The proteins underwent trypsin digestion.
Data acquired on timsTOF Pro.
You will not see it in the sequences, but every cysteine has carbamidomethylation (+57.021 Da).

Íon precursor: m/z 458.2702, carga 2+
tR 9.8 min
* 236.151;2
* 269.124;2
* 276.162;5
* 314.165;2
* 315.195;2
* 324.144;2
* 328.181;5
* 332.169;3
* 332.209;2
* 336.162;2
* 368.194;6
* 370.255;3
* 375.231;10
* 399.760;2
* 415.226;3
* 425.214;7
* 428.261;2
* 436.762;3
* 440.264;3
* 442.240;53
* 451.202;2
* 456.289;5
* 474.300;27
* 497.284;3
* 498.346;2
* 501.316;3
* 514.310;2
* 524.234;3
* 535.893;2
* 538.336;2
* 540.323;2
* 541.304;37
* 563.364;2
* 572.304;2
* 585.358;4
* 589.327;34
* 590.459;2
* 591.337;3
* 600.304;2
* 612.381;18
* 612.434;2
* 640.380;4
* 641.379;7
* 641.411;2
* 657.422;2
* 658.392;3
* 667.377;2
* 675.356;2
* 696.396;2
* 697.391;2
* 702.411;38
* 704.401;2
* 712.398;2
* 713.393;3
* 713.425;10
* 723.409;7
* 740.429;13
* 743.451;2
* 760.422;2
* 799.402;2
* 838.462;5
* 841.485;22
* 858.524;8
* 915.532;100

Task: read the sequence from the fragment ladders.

Precursor m/z 458.2702 at 2+ works out to 914.526 Da neutral mass.

y series (read from the C-terminus; start 19.018, water plus a proton):
y2 276.162: +257.144 = a gap, perhaps E + K, or R + T
y3 375.231: +99.069 = V
y4 474.300: +99.069 = V
y5 589.327: +115.027 = D
y6 702.411: +113.084 = L/I
y7 858.524: +156.113 = R
End of the y ladder to MH+: 57.01 = G

Stepping through the b ions from the N-terminus, beginning from a proton (1.007):
b(n) 442.240: +441.233 = a gap, left open
b(n) 541.304: +99.064 = V
b(n) 640.380: +99.076 = V
From the last b ion to the whole peptide (MH+ - H2O): 257.14 = a gap, perhaps E + K, or R + T

So far the sequence reads GRLDVV[257.144], with masses in place of the unread parts. I and L are not distinguished.

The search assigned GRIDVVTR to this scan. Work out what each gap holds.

257.144: TR, 257.149 by calculation
The whole peptide comes to 914.530 Da, against 914.526 measured.

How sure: almost certain
Peak assignments:
m/z 276.162: y2+
m/z 375.231: y3+
m/z 425.214: b4-NH3+
m/z 442.240: b4+
m/z 456.289: y4-H2O+
m/z 474.300: y4+
m/z 541.304: b5+
m/z 572.304: y5-NH3+
m/z 589.327: y5+
m/z 612.381: a6+
m/z 640.380: b6+
m/z 702.411: y6+
m/z 723.409: b7-H2O+
m/z 841.485: y7-NH3+
m/z 858.524: y7+
m/z 915.532: parent+